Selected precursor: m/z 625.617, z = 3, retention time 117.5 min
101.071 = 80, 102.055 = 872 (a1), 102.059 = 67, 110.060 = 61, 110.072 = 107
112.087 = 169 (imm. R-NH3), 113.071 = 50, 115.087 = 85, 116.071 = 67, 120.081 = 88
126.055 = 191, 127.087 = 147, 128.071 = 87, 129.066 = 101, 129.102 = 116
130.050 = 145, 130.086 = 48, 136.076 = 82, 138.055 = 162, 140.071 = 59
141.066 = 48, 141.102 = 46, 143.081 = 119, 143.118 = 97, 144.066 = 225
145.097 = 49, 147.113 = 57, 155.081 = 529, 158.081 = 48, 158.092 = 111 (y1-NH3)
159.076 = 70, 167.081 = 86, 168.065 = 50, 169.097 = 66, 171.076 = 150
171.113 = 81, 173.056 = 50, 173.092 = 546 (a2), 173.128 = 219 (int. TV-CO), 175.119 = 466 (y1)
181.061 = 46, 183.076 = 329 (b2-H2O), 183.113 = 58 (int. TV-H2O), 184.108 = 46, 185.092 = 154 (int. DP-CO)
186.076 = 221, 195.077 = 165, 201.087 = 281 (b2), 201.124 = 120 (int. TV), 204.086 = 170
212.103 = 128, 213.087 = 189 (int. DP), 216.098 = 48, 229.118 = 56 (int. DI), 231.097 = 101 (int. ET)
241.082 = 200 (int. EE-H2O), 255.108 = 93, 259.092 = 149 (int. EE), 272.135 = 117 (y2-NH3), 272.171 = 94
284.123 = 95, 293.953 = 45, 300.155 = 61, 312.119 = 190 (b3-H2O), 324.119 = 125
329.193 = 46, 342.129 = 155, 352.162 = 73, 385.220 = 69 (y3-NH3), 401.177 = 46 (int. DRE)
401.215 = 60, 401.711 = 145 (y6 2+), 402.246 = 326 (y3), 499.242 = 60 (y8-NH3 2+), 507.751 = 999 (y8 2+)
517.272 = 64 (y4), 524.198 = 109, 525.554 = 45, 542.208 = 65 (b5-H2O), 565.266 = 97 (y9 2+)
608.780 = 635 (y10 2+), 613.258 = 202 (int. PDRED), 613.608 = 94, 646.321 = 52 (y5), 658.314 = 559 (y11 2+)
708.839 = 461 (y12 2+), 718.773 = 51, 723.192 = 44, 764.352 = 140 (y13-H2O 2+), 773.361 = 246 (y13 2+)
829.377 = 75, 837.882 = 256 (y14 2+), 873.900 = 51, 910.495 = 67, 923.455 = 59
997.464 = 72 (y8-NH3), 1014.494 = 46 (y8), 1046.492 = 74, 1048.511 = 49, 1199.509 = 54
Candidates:
1. EAEETVSDPDREDINR | almost certain
Calculated monoisotopic mass: 1873.8290 Da
Share of listed intensity explained: 60%
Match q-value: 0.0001
From protein: Isocitrate dehydrogenase [NAD] subunit, mitochondrial (bma-idhb-1, A0A0H5S228)
Residues: 103-118

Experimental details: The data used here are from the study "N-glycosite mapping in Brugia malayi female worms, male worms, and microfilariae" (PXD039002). organism=Brugia malayi. Conditions of this sample: material: whole worms; time: adult male; treatment: PNGase F deglycosylation in 18O water; extract: total tryptic peptides (no enrichment). The protease here was trypsin. Run on Q Exactive.